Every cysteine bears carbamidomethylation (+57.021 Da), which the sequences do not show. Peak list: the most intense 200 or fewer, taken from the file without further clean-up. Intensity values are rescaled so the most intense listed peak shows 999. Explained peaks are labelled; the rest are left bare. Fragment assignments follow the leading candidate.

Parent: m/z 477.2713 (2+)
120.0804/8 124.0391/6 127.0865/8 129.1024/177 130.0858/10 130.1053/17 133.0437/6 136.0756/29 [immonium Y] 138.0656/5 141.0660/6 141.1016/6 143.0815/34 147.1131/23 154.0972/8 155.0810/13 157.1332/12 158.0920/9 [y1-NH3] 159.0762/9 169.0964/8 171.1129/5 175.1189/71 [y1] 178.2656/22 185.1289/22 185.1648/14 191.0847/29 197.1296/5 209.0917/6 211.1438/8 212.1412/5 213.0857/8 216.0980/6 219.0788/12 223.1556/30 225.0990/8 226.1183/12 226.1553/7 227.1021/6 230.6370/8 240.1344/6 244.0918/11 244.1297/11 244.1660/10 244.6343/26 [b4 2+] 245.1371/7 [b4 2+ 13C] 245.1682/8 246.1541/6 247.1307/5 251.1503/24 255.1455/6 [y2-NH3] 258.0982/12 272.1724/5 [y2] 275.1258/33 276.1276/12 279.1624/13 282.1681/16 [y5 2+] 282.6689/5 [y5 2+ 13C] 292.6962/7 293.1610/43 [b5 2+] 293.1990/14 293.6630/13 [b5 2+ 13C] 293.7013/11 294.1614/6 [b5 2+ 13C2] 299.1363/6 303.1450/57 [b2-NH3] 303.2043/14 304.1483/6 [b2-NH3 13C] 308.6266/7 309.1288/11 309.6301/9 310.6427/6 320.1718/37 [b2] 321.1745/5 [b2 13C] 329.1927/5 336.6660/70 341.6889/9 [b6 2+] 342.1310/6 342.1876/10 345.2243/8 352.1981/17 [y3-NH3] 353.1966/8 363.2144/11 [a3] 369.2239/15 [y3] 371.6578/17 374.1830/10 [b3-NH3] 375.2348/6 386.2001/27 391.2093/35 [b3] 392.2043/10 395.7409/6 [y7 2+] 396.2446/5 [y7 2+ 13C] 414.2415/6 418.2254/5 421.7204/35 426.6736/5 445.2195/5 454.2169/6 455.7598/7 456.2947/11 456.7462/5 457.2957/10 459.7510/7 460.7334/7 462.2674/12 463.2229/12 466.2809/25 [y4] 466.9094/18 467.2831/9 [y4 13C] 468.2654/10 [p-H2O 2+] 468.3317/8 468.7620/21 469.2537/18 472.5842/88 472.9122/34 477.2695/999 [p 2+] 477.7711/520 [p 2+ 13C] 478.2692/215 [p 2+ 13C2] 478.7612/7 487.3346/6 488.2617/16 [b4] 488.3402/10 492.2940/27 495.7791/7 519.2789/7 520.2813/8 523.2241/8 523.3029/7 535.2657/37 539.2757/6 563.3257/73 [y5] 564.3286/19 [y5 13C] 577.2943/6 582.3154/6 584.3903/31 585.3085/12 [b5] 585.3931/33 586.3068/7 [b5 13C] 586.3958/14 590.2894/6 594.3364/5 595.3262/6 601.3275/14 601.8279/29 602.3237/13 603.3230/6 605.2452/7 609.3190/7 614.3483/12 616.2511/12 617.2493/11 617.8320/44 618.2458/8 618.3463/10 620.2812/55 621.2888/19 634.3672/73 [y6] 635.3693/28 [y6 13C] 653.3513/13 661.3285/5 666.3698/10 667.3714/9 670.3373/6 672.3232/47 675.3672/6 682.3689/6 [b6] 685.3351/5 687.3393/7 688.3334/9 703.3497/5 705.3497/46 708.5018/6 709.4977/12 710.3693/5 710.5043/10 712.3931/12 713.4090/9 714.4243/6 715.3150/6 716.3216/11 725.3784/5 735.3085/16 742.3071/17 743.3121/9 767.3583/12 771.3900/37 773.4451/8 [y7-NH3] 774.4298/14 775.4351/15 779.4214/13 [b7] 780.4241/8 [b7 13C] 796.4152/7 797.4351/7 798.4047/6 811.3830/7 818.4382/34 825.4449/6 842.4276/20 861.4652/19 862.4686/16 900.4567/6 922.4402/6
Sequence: YRAPPPPR 98%
Monoisotopic mass: 952.5243 Da
Cleavages seen: 7 of 7
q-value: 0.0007
Observed mass: 952.528 Da
Peptide ends: one end was not made by the enzyme
Stretches of unproven order: none

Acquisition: The material is from Mus musculus. Enzyme: trypsin. Acquisition details: instrument Orbitrap Fusion Lumos, fragmentation HCD.